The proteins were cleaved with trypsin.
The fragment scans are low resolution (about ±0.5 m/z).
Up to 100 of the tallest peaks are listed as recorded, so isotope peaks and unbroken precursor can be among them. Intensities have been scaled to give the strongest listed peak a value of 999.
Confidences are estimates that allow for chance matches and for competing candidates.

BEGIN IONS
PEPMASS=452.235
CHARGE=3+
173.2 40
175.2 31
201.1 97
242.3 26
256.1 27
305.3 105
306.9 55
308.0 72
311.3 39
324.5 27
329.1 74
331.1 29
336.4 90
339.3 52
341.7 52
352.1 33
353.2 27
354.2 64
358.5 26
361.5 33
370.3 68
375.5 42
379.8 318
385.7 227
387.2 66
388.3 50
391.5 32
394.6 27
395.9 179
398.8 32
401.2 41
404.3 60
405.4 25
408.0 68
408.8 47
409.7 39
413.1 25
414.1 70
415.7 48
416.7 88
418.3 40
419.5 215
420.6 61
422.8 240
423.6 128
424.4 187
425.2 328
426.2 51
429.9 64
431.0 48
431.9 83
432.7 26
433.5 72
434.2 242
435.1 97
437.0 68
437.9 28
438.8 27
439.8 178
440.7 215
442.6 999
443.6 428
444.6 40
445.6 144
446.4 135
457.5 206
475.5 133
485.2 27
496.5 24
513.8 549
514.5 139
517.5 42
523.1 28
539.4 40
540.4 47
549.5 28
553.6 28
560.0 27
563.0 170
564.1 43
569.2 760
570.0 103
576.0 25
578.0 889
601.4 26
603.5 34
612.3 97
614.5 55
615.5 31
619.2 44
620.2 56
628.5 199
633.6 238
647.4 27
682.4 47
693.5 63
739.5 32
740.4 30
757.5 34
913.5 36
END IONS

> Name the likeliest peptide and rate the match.
VTQLPGM[Oxidation]HGATAR (prob. 0.99)

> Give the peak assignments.
175.2 is y1; 418.3 is y4; 475.5 is y5; 612.3 is y6; 913.5 is y9; 457.5 is y9²⁺; 305.3 is y9³⁺; 513.8 is y10²⁺; 578.0 is y11²⁺; 385.7 is y11³⁺; 628.5 is y12²⁺; 419.5 is y12³⁺; 201.1 is b2; 539.4 is b5; 440.7 is b8²⁺; 424.4 is b4-H2O; 425.2 is b4-NH3; 431.9 is b8-H2O²⁺; 379.8 is y7²⁺ or y11-H2O³⁺; 426.2 is b4-NH3 isotope

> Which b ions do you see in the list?
b2, b5 and b8.